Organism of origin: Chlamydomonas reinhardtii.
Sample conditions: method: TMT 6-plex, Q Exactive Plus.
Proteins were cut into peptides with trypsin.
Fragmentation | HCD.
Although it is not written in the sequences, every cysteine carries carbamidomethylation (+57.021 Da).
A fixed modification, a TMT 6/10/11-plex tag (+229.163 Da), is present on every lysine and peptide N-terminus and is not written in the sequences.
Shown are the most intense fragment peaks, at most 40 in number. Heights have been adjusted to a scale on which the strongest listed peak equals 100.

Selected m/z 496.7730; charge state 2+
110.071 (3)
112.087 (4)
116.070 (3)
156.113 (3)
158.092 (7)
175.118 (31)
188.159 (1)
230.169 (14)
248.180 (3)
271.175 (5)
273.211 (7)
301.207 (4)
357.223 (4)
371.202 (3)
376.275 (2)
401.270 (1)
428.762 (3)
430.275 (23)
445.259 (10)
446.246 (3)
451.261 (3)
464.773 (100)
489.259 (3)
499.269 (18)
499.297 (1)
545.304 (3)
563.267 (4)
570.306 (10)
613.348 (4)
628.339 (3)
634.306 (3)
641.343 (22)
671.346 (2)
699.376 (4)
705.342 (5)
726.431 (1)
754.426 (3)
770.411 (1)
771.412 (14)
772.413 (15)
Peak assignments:
m/z 112.087: imm. R-NH3
m/z 158.092: y1-NH3
m/z 175.118: y1
m/z 230.169: intact tag
m/z 271.175: y2-NH3
m/z 273.211: a1
m/z 301.207: b1
m/z 430.275: y4
m/z 464.773: precursor-CH4SO++
m/z 499.269: b3-CH4SO
m/z 545.304: y5
m/z 563.267: b3
m/z 570.306: b4-CH4SO
m/z 628.339: y6-CH4SO
m/z 634.306: b4
m/z 641.343: b5-CH4SO
m/z 705.342: b5
m/z 754.426: b6-CH4SO
Peptide matches:
- AM(ox)DAALR 99%
Mods: oxidation on M2
Monoisotopic mass: 991.5324 Da
Error: -0.9 ppm
Cleavages seen: 6 of 6
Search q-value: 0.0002
Source protein: Uncharacterized protein (CHLRE_09g395769v5, A0A2K3DEL0)
Protein positions: 1087-1093
Species: Chlamydomonas reinhardtii
Neutral mass: 991.531 Da
Stretches of unproven order: none